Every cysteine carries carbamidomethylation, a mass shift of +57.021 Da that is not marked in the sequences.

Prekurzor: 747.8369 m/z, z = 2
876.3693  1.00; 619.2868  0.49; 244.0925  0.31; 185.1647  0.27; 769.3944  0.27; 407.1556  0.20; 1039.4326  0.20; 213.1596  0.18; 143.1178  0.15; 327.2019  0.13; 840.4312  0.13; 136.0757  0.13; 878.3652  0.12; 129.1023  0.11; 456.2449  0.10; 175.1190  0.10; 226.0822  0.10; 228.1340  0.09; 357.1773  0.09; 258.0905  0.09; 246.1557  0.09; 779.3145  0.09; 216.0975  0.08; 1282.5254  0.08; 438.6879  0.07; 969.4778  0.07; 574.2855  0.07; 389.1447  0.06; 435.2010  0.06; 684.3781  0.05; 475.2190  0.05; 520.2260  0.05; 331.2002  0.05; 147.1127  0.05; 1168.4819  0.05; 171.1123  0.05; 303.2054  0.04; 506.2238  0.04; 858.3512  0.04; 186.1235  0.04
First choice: VLNEYPCPSCGAK (99%)
Formula: C63H99N17O21S2 | Monoisotopic mass: 1493.6643 Da | Organism: Moorella thermoacetica | Residues whose order the peaks leave open: V1-L2, P8-S9, C10-A12
What each peak is:
129.10,y1-H2O
136.08,Imm-Y
147.11,y1
185.16,a2
213.16,b2
216.10,internal NE-CO
226.08,internal NE-H2O
228.13,internal LN
244.09,internal NE
258.09,internal PC
327.20,b3
357.18,internal LNE
389.14,internal NEY-H2O
407.16,internal NEY
435.20,y4
438.69,y8++
456.24,b4
619.29,y6
779.31,y7
858.35,y8-H2O
876.37,y8
1039.43,y9
1168.48,y10
1282.53,y11

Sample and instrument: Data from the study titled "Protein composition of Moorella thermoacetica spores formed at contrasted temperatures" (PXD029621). Organism of origin: Moorella thermoacetica ATCC 39073. Proteolysis was carried out with trypsin. Spectra were acquired by HCD fragmentation; the instrument was Exactive Plus.